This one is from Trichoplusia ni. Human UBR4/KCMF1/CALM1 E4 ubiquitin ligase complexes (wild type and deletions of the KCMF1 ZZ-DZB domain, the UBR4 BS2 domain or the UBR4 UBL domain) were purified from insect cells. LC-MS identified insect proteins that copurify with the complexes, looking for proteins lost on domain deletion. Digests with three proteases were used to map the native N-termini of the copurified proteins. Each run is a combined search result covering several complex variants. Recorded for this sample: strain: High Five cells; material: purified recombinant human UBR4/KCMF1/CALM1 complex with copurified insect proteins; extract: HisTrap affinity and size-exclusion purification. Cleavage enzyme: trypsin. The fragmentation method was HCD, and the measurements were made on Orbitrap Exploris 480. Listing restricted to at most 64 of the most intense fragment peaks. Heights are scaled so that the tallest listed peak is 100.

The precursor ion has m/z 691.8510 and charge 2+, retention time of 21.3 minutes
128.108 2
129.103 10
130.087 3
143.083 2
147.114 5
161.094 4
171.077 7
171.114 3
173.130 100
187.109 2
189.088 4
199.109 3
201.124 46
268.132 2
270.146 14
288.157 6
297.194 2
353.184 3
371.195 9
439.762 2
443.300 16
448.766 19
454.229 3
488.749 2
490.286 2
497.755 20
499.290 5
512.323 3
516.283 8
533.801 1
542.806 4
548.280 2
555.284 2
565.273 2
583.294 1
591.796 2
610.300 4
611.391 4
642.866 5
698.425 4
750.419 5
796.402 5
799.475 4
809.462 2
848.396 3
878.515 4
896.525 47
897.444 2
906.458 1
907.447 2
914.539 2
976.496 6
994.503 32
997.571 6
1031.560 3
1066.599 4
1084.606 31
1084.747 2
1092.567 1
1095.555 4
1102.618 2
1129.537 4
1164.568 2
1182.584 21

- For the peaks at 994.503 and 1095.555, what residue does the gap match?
  The step is 101.052; threonine (T) has residue mass 101.048 and matches it.

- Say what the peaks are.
  147.11 is y1; 443.30 is y4; 610.30 is y5; 796.40 is y7; 897.44 is y8; 994.50 is y9; 497.76 is y9++; 1095.56 is y10; 548.28 is y10++; 1182.58 is y11; 591.80 is y11++; 201.12 is b2; 288.16 is b3; 129.10 is y1-H2O; 130.09 is y1-NH3; 512.32 is y5-H3PO4; 611.39 is y6-H3PO4; 698.43 is y7-H3PO4; 799.48 is y8-H3PO4; 896.53 is y9-H3PO4; 976.50 is y9-H2O; 448.77 is y9-H3PO4++; 488.75 is y9-H2O++; 997.57 is y10-H3PO4; 499.29 is y10-H3PO4++; 1084.61 is y11-H3PO4; 1164.57 is y11-H2O; 542.81 is y11-H3PO4++; 270.15 is b3-H2O; 371.20 is b4-H2O; 173.13 is a2; 642.87 is parent-H3PO4++; 161.09 is internal ST-CO; 171.08 is internal ST-H2O; 171.11 is internal TP-CO; 187.11 is internal VS; 189.09 is internal ST; 199.11 is internal TP; 297.19 is internal PAK

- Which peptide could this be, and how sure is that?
  TVSTPTSVS[Phospho]PAKK
Assignment confidence: confident, 99%

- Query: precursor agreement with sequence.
  Referenced to the computed m/z of 691.8500, the error is +1.5 ppm.